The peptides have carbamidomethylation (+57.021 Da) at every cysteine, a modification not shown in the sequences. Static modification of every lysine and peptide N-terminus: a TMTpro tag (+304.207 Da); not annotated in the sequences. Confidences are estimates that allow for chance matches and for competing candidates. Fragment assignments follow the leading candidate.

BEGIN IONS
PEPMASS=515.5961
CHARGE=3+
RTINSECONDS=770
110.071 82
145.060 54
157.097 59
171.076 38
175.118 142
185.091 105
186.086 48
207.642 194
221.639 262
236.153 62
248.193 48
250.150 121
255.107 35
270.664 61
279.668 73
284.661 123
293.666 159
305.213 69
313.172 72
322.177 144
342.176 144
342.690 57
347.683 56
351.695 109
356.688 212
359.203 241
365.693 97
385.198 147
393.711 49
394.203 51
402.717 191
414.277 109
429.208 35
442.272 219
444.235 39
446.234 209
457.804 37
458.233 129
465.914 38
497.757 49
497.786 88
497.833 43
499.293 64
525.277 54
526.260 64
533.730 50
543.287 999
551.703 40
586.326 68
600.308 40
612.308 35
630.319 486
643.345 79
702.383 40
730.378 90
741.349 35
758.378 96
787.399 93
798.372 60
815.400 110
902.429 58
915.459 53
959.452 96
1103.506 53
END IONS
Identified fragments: 175.118 is y1 +R, 359.203 is y3 +PS, 446.234 is y4 +S, 543.287 is y5 +P, 630.319 is y6 +S, 758.378 is y7 +Q, 815.400 is y8 +G, 902.429 is y9 +S, 959.452 is y10 +G, 1103.506 is y12 +GS, 442.272 is b1 +H, 221.639 is b1(2+), 499.293 is b2 +G, 250.150 is b2(2+), 586.326 is b3 +S, 293.666 is b3(2+), 643.345 is b4 +G, 322.177 is b4(2+), 730.378 is b5 +S, 365.693 is b5(2+), 787.399 is b6 +G, 394.203 is b6(2+), 915.459 is b7 +Q, 458.233 is b7(2+), 342.176 is y3-NH3, 429.208 is y4-NH3, 525.277 is y5-H2O, 526.260 is y5-NH3, 612.308 is y6-H2O, 741.349 is y7-NH3, 798.372 is y8-NH3, 284.661 is b3-H2O(2+), 313.172 is b4-H2O(2+), 356.688 is b5-H2O(2+), 385.198 is b6-H2O(2+), 414.277 is a1, 702.383 is a5, 145.060 is internal-GS, 157.097 is internal-SP-CO, 185.091 is internal-SP, 186.086 is internal-GQ, 110.071 is immonium H, 305.213 is intact tag
Peptide candidates:
1. HGSGSGQSPSPSR	near certain
Theoretical neutral mass: 1543.7664 Da; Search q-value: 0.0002; Precursor neutral mass: 1543.766 Da

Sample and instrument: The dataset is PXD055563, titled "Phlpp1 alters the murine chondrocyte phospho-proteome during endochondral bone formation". Taxonomy: Mus musculus. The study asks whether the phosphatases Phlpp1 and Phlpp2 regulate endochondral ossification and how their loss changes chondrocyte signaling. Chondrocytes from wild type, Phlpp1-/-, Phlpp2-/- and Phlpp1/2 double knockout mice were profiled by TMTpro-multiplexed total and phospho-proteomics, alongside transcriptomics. Sample details: material: chondrocytes; extract: total protein (unenriched); fraction: 03. Proteins were digested with trypsin. Mass spectrometer used: Orbitrap Fusion Lumos.